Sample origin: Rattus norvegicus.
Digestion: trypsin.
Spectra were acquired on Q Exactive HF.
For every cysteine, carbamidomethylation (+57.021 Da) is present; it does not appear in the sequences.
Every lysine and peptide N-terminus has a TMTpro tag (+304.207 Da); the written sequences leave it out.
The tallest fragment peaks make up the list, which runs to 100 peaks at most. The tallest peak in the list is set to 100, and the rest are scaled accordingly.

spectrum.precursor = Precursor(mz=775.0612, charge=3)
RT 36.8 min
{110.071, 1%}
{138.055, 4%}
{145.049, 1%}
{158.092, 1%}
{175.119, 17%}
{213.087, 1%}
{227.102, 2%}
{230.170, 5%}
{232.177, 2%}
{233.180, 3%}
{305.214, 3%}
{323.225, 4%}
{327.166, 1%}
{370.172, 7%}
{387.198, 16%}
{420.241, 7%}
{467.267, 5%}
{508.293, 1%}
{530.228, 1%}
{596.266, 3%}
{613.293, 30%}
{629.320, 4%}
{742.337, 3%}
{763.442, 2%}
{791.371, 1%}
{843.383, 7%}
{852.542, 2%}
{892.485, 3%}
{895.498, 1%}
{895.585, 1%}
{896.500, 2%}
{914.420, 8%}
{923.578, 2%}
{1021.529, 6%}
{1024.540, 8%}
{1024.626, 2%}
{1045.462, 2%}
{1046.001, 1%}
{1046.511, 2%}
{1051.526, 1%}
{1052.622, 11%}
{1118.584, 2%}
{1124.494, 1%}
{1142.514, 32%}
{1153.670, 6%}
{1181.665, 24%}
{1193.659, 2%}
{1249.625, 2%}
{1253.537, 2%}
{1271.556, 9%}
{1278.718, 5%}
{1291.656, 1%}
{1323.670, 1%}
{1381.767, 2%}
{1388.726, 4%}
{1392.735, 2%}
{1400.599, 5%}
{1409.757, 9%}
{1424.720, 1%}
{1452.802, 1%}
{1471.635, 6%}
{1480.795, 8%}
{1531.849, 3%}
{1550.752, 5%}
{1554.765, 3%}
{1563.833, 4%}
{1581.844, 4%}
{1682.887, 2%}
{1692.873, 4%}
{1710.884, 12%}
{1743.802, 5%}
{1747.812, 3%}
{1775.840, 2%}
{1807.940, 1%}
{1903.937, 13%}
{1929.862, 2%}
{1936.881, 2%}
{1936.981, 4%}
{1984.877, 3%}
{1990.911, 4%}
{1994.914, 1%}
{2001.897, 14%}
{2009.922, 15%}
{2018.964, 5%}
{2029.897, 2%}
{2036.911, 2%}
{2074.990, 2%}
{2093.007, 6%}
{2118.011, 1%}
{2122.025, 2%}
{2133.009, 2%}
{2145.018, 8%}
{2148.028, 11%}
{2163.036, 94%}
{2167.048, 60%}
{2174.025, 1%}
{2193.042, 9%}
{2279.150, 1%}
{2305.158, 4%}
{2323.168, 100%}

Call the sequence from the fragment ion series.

For the precursor at m/z 775.0612 in charge state 3+, the neutral mass is 2322.162 Da.

y series read C-terminus first; origin at water plus a proton (19.018):
y1 175.119: +156.101 = R
y3 387.198: +212.079 = a gap that fits D + P (order open)
y5 613.293: +226.095 = a gap that fits E + P (order open)
y6 742.337: +129.044 = E
y7 843.383: +101.046 = T
y8 914.420: +71.037 = A
y9 1045.462: +131.042 = M
y10 1142.514: +97.052 = P
y11 1271.556: +129.042 = E
y12 1400.599: +129.043 = E
y13 1471.635: +71.036 = A
y14 1903.937: +432.302 = K(+304.21)
What is left from the last y ion to MH+: 419.23 = D with the terminal +304.21

b ions read from the N-terminal end; the starting point is a proton (1.007):
b1 420.241: +419.234 = D with the terminal +304.21
b2 852.542: +432.301 = K(+304.21)
b3 923.578: +71.036 = A
b4 1052.622: +129.044 = E
b5 1181.665: +129.043 = E
b6 1278.718: +97.053 = P
b7 1409.757: +131.039 = M
b8 1480.795: +71.038 = A
b9 1581.844: +101.049 = T
b10 1710.884: +129.040 = E
b11 1807.940: +97.056 = P
b12 1936.981: +129.041 = E
Delta (MH+ - H2O - last b): 368.18 = a stretch of undetermined residues

Putting the steps together: DKAEEPMATEPE[212.079]R. This is not a full sequence.

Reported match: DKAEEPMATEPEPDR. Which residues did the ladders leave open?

212.079: PD, 212.080 by calculation
Calculated mass 2322.166 Da; observed 2322.162 Da.

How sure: very high
Fragment matches: y1 175.119, y3 387.198, y5 613.293, y6 742.337, y7 843.383, y8 914.420, y9 1045.462, y10 1142.514, y11 1271.556, y12 1400.599, y13 1471.635, y14 1903.937, b1 420.241, b2 852.542, b3 923.578, b4 1052.622, b5 1181.665, b6 1278.718, b7 1409.757, b8 1480.795, b9 1581.844, b10 1710.884, b11 1807.940, b12 1936.981, y1-NH3 158.092, y3-NH3 370.172, y5-NH3 596.266, y10-H2O 1124.494, y11-H2O 1253.537, b7-NH3 1392.735, b9-H2O 1563.833, b10-H2O 1692.873, a3 895.585, a4 1024.626, a5 1153.670, a7 1381.767, a8 1452.802, a10 1682.887, precursor 2323.168, int. PMATE 530.228, intact tag 305.214